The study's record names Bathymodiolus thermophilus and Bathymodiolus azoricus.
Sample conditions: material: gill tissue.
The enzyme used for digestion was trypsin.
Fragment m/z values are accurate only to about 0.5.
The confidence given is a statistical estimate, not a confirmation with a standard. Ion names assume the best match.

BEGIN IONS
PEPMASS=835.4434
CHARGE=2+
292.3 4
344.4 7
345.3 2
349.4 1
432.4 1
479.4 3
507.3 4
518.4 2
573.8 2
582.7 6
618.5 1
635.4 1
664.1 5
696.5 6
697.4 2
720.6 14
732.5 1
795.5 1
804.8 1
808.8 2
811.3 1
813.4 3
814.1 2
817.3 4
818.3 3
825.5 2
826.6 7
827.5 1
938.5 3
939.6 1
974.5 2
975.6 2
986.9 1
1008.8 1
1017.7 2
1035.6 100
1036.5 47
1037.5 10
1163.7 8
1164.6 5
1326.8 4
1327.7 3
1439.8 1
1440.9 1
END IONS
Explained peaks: y6+ at 696.5; y8+ +LE at 938.5; y9+ +P at 1035.6; y10+ +K at 1163.7; y10++ at 582.7; y11+ +Y at 1326.8; y11++ at 664.1; y12++ +I at 720.6; b3+ +TEI at 344.4; b4+ +Y at 507.3; b5+ +K at 635.4; y9-H2O+ at 1017.7; precursor-H2O++ at 826.6; y6+ isotope at 697.4; y8+ isotope at 939.6; y9+ isotope at 1036.5; y10+ isotope at 1164.6; y11+ isotope at 1327.7
Peptide: TEIYKPLETYTVGR [99%]
Modifications: none
Error: -0.0 ppm
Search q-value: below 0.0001
Precursor neutral mass: 1668.872 Da
Order not fixed by the main ion series: T1-E2, L7-E8, T9-R14